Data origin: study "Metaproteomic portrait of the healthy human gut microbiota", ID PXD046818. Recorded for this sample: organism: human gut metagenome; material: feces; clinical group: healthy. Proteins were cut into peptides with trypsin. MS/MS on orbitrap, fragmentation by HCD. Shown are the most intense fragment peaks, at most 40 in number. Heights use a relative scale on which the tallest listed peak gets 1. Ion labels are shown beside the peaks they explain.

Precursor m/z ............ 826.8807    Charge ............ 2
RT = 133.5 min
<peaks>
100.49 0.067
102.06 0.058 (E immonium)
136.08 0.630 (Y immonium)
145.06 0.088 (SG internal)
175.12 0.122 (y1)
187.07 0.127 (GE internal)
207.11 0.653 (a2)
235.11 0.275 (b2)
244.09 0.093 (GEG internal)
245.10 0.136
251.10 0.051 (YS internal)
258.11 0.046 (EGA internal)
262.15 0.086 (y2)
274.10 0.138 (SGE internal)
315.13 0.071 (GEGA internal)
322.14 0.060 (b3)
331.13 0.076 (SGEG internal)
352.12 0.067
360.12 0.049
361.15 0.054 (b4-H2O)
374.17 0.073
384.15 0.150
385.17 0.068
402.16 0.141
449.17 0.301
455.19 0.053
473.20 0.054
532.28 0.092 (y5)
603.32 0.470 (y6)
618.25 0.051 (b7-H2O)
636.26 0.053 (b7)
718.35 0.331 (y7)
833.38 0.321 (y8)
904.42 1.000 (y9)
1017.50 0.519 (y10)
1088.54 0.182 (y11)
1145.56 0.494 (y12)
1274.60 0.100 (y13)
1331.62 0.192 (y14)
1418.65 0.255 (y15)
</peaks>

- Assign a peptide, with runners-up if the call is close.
  AYSGEGAIADDAGNVSR, firm, 99%

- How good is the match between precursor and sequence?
  A theoretical m/z of 826.8792 puts the error at +1.8 ppm.

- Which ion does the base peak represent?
  The signal at m/z 904.42 is annotated y9: the last 9 residues (ADDAGNVSR), charge 1+.

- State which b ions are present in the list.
  b2, b3 and b7.

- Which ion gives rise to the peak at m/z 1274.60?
  The peak at m/z 1274.60 is assigned to y13, which represents the last 13 residues (EGAIADDAGNVSR), charge 1+.